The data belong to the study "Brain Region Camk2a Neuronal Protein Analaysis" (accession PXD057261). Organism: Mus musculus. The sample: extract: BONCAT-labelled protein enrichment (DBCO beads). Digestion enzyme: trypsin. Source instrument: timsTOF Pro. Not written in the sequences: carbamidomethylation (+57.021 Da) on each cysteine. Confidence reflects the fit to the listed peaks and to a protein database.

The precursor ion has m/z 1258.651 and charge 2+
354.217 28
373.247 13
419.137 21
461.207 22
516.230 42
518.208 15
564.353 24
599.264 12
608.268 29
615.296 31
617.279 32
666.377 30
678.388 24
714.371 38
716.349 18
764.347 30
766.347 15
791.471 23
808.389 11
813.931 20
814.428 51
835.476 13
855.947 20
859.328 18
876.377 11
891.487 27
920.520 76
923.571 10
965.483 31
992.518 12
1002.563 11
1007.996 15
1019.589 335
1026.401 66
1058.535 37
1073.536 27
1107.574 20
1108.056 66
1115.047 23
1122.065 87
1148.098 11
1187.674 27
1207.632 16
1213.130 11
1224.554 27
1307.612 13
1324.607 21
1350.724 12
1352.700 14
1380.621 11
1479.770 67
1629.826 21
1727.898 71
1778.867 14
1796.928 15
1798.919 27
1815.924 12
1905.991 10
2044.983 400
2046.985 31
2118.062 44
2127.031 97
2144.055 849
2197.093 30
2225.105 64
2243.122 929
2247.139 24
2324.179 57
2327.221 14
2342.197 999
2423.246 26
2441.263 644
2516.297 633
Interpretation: KGPAPLNLEVPAYEFTSDDVVVVG (prob. 99%)
Modified residues: none
Formula: C115H178N26O37
Monoisotopic mass: 2515.2846 Da
Intensity explained: 84%
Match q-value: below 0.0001
From protein: Cytochrome b-c1 complex subunit Rieske, mitochondrial (Uqcrfs1, Q9CR68)
Explained peaks:
- 354.217: b4
- 373.247: y4
- 564.353: b6
- 608.268: int PAYEF
- 666.377: int PLNLEV
- 678.388: b7
- 791.471: b8
- 813.931: b15^2
- 855.947: b16-NH3^2
- 920.520: b9
- 965.483: b18^2
- 1002.563: b10-NH3
- 1019.589: b10
- 1122.065: b21^2
- 1187.674: b12
- 1479.770: b14
- 1727.898: b16
- 1796.928: b17-H2O
- 2044.983: b19
- 2127.031: b20-NH3
- 2144.055: b20
- 2225.105: b21-H2O
- 2243.122: b21
- 2324.179: b22-H2O
- 2342.197: b22
- 2423.246: b23-H2O
- 2441.263: b23
- 2516.297: precursor